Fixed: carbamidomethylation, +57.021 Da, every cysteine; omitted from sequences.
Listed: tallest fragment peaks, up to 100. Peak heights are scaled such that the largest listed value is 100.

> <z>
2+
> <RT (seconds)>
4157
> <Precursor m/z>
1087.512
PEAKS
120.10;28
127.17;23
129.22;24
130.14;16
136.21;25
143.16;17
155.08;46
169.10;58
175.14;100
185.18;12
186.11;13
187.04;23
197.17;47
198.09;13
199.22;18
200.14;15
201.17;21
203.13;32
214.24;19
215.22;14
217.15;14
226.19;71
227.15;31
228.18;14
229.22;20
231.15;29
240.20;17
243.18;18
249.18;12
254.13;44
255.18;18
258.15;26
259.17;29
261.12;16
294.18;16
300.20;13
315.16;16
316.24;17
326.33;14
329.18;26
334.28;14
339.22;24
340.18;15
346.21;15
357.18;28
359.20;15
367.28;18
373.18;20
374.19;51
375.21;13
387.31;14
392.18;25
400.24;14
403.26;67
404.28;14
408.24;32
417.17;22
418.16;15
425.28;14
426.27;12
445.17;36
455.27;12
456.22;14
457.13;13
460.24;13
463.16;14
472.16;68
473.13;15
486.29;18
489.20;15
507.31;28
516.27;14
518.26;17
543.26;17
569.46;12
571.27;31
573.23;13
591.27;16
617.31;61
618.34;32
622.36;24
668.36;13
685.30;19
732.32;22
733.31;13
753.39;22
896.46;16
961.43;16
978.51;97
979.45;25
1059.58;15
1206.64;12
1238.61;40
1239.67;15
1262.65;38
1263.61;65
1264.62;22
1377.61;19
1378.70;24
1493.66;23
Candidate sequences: {"MAIGPVIDN[Deamidated]GFYYDVDLDR": "35%"}
Neutral mass: 2173.009 Da
Identified fragments: y(1) or a(2) 175.14, y(3) 403.26, y(5) 617.31, y(10) 1262.65, y(5) iso1 618.34, b(2) 203.13, imm(F) 120.10, imm(Y) 136.21, y(6) 732.32, b(4) 373.18, y(11) 1377.61, y(4) 518.26, b(3) 316.24, y(3) iso1 404.28, y(6) iso1 733.31, b(6) 569.46, b(2)-H2O 185.18

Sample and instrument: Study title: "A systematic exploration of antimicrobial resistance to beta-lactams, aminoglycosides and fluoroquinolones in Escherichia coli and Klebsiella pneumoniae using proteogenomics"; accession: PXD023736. Sample organism: Escherichia coli. Recorded for this sample: material: cell pellet; medium: Mueller-Hinton II broth; time: overnight culture. The enzyme used for digestion was trypsin. The peptide ions were fragmented by HCD; the mass spectrometer was Orbitrap Fusion Lumos. Low-resolution MS/MS; allow 0.5 m/z on fragment masses.